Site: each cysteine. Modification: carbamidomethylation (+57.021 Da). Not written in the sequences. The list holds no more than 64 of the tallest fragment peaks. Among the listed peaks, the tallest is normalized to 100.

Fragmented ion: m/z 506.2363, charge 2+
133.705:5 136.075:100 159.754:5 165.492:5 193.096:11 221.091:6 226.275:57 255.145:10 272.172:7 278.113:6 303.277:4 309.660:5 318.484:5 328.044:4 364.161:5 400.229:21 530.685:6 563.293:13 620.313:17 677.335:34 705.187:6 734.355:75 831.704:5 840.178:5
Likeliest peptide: GGYGGGYGAPR
Chance of being right: 99%
PTMs: none
Formula: C44H62N14O14
Calculated mass: 1010.4570 Da
Precursor error: +1.0 ppm
Share of listed intensity explained: 72%
Bonds covered: 6 of 10
Protein match: RNA helicase (CHLRE_10g427700v5, A0A2K3D9L7)
Precursor neutral mass: 1010.458 Da
Residues whose order the peaks leave open: G1-Y3, G8-A9, P10-R11
Peak identities: 136.075 is immonium Y, 193.096 is internal GY-CO, 221.091 is internal GY, 255.145 is y2-NH3, 272.172 is y2, 278.113 is b3, 400.229 is y4, 563.293 is y5, 620.313 is y6, 677.335 is y7, 734.355 is y8

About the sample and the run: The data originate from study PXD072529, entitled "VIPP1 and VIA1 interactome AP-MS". The study's record names Synechocystis sp. PCC 6803 and Chlamydomonas reinhardtii. The study identifies interaction partners of the chloroplast protein VIA1 and the thylakoid remodelling factor VIPP1, using FLAG and anti-VIPP1 co-immunoprecipitation with mass spectrometry in Chlamydomonas reinhardtii under standard and high light, in wild type and via1 backgrounds, with bead-only or untagged controls. A FLAG IP of a tagged VIA1 ortholog in Synechocystis sp. PCC 6803 tests conservation. Digestion: trypsin. Fragmentation: HCD.